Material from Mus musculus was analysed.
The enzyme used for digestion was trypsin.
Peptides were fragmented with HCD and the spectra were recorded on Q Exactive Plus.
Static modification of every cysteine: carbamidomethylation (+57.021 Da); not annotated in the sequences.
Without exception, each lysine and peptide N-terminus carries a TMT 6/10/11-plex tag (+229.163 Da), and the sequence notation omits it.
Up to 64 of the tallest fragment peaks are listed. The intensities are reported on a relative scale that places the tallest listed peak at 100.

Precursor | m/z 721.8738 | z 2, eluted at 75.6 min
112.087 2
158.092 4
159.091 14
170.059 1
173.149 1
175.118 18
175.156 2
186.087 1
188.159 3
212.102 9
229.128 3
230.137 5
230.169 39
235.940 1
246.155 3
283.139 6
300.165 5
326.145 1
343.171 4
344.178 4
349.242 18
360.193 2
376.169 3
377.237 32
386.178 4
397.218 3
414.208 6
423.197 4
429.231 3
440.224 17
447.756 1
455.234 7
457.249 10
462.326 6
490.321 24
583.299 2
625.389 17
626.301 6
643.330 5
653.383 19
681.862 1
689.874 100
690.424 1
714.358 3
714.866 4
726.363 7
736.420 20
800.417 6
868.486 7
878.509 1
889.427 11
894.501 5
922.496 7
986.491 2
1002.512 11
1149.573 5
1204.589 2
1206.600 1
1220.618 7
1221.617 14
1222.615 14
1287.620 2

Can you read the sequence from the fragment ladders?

The precursor, m/z 721.8738 with charge state 2+, has neutral mass 1441.733 Da.

y-ion ladder, read starting at the C-terminus, from H2O plus a proton (19.018):
y1 175.118: +156.100 = R
y2 246.155: +71.037 = A
y4 457.249: +211.094 = a gap consistent with N + P
y5 643.330: +186.081 = W
Taking the last y ion from MH+ leaves 799.41 = a gap that this step does not resolve

b fragments, read from the N-terminus, starting with one proton (1.007):
b1 377.237: +376.230 = F with the terminal +229.16
b2 490.321: +113.084 = L/I
b3 653.383: +163.062 = Y
b4 800.417: +147.034 = M(+15.99)
b5 986.491: +186.074 = W

The steps fix FLYM(+15.99)W[211.094]AR, where a mass stands for residues that they leave open. L = Leu or Ile.

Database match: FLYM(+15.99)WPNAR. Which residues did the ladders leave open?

211.094 = PN (calculated 211.096)
Total: 1441.738 Da calculated, 1441.733 Da from the precursor.

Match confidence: 0.99
Fragment matches: 175.118: y1, 246.155: y2, 457.249: y4, 229.128: y4²⁺, 643.330: y5, 377.237: b1, 490.321: b2, 653.383: b3, 800.417: b4, 986.491: b5, 158.092: y1-NH3, 343.171: y3-NH3, 440.224: y4-NH3, 626.301: y5-NH3, 726.363: y6-CH4SO, 889.427: y7-CH4SO, 1002.512: y8-CH4SO, 736.420: b4-CH4SO, 922.496: b5-CH4SO, 349.242: a1, 462.326: a2, 625.389: a3, 689.874: precursor-CH4SO²⁺, 283.139: int PNA, 112.087: immonium R-NH3, 159.091: immonium W, 230.169: whole tag